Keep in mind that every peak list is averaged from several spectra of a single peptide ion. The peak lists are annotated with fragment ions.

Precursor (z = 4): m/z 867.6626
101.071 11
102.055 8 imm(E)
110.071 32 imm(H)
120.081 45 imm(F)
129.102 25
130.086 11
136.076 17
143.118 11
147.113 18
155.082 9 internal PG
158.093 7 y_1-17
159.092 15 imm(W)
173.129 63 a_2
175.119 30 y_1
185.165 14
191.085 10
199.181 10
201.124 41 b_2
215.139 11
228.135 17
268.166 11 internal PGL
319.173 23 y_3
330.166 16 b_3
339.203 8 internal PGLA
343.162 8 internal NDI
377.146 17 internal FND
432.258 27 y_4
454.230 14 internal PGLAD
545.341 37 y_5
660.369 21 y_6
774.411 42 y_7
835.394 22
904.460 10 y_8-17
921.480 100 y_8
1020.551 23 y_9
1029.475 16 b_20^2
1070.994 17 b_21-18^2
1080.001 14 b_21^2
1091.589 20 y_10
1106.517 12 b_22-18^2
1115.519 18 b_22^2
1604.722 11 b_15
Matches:
1) SLEANN[Deamidated]GHDGTWIAHPGLADTAM[Oxidation]AVFNDILGSR (75%)
2) SLEAN[Deamidated]NGHDGTWIAHPGLADTAM[Oxidation]AVFNDILGSR (15%)
Too few site-determining ions to place the modification firmly.
From protein: Malate synthase A (aceB, P08997); Residues: 354-386

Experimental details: Species of origin: Escherichia coli. Dissociation method: HCD.